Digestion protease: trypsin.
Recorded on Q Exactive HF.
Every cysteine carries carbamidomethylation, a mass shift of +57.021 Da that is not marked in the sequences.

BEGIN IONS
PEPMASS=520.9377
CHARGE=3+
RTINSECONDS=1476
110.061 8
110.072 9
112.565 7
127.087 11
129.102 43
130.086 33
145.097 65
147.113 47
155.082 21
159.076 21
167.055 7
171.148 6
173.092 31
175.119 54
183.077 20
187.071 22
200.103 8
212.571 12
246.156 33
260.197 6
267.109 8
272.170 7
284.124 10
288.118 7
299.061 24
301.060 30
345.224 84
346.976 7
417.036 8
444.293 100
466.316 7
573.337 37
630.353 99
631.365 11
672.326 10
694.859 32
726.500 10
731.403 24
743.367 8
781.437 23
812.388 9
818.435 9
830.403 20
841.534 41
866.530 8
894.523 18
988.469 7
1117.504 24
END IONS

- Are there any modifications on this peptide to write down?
  No modifications to list.

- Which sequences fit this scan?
  ATEVRDASTGEVVAR, 99%

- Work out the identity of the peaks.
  {"444.293": "y4", "630.353": "y6", "345.224": "y3", "145.097": "a2", "175.119": "y1", "573.337": "y5", "246.156": "y2", "694.859": "y13++", "173.092": "b2", "731.403": "y7", "1117.504": "b11", "187.071": "internal-DA", "155.082": "b2-H2O", "159.076": "internal-AS", "830.403": "b8", "284.124": "b3-H2O", "672.326": "b6", "818.435": "y8", "812.388": "b8-H2O", "743.367": "b7", "988.469": "b10", "288.118": "internal-TGE"}

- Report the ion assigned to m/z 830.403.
  That's b8 at m/z 830.403, in other words the first 8 residues (ATEVRDAS), charge 1+.

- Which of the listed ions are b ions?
  b2, b6, b7, b8, b10 and b11.

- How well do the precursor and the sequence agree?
  Using the theoretical m/z of 520.9374, one obtains an error of +0.6 ppm.

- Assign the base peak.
  The signal at m/z 444.293 corresponds to y4, namely the last 4 residues (VVAR), charge 1+.